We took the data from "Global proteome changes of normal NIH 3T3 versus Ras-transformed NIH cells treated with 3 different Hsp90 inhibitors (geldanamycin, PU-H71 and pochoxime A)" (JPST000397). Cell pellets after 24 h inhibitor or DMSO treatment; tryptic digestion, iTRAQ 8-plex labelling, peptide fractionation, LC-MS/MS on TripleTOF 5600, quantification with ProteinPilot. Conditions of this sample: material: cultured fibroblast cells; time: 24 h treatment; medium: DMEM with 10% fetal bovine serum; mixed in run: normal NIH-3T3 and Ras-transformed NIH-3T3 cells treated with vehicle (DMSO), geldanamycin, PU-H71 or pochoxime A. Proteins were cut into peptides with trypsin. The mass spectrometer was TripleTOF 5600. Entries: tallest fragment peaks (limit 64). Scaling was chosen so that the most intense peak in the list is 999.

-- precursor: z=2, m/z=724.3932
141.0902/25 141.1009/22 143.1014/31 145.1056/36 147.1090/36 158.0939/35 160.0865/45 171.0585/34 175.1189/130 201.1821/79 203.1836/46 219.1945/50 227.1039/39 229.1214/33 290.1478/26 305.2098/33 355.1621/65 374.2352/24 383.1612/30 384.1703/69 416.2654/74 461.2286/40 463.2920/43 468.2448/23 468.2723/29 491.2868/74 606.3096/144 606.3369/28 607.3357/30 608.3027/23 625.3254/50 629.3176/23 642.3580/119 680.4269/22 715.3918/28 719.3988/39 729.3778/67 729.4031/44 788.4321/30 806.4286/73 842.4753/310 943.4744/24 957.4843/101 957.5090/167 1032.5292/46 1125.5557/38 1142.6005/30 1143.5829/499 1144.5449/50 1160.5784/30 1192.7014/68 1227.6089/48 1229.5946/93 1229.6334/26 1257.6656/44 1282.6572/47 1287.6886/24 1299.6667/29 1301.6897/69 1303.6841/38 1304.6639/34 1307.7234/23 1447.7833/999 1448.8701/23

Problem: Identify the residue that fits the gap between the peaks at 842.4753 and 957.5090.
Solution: The interval measures 115.0337 and matches aspartate (D), residue mass 115.0269.

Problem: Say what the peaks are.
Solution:
mz,ion
158.0939,y1-NH3
175.1189,y1
227.1039,internal PE
305.2098,cleaved tag
355.1621,internal PEQ
416.2654,y3
463.2920,a1
468.2448,internal PEQI
491.2868,b1
606.3096,b2
625.3254,y5-NH3
642.3580,y5
715.3918,precursor-H2O²⁺
719.3988,b3
729.3778,y6
788.4321,b4-H2O
806.4286,b4
842.4753,y7
957.5090,y8
1032.5292,b6
1142.6005,b7-H2O
1143.5829,b7-NH3
1160.5784,b7
1447.7833,precursor

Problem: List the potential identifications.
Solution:
1. (+304.21)-WDLSPEQIR, 99%